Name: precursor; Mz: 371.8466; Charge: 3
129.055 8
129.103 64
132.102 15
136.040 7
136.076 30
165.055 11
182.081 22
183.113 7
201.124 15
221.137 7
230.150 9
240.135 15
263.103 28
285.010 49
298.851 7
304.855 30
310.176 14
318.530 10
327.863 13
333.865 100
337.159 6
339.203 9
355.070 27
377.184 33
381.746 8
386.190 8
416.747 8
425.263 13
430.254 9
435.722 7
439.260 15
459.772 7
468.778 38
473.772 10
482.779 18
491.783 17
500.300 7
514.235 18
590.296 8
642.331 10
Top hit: NEVEKCTKY
Assignment confidence: almost certain, 99%
Precursor error: +0.7 ppm
Cleavages seen: 6 of 8
Taxon: Homo sapiens
Observed mass: 1112.518 Da
Residues whose order the peaks leave open: N1-E2, C6-T7
Ion assignments: 136.076 immonium Y | 182.081 y1 | 310.176 y2 | 377.184 y6-H2O(2+) | 386.190 y6(2+) | 435.722 y7(2+) | 514.235 y4 | 642.331 y5

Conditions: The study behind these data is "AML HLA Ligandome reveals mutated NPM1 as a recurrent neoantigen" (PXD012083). The specimen is from Homo sapiens. Recorded for this sample: clinical group: acute myeloid leukemia; extract: HLA-bound peptides (immunoprecipitation). No enzymatic digestion preceded the measurement of these peptides. Fragmentation technique: HCD.